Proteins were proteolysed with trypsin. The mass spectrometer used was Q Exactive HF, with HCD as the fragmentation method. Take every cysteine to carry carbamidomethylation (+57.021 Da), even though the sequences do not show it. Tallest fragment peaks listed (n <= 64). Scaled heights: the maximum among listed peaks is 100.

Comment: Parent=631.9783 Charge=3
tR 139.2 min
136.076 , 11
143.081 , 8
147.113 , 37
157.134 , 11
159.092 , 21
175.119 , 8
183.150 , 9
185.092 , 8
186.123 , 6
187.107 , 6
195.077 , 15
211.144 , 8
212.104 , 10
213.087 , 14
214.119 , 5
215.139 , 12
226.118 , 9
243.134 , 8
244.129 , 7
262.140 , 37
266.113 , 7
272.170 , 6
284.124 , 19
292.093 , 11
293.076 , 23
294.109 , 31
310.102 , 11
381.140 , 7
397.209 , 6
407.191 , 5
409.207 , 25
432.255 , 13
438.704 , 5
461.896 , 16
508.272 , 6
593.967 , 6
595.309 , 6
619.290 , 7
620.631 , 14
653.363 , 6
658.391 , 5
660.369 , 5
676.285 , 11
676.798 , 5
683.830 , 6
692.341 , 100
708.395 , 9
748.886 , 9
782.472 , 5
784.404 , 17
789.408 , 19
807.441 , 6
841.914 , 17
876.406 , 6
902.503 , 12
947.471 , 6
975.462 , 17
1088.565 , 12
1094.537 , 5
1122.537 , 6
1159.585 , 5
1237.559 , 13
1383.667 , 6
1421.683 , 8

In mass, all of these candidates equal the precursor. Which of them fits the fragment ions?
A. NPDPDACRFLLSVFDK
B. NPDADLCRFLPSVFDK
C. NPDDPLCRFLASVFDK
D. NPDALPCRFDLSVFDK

Which one? D, NPDALPCRFDLSVFDK.

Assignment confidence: almost certain, 99%
Fragment matches:
- 147.113: y1 +K
- 262.140: y2 +D
- 409.207: y3 +F
- 508.272: y4 +V
- 595.309: y5 +S
- 708.395: y6 +L
- 1383.667: y11
- 692.341: y11^2+
- 748.886: y12^2+ +L
- 784.404: y13^2+ +A
- 841.914: y14^2+ +D
- 593.967: y15^3+ +P
- 212.104: b2 +NP
- 244.129: y2-H2O
- 683.830: y11-NH3^2+
- 195.077: b2-NH3
- 310.102: b3-NH3
- 381.140: b4-NH3
- 183.150: int LP-CO
- 185.092: int PD-CO
- 187.107: int SV
- 211.144: int LP
- 213.087: int PD
- 284.124: int PDA
- 397.209: int PDAL
- 676.285: int PCRFD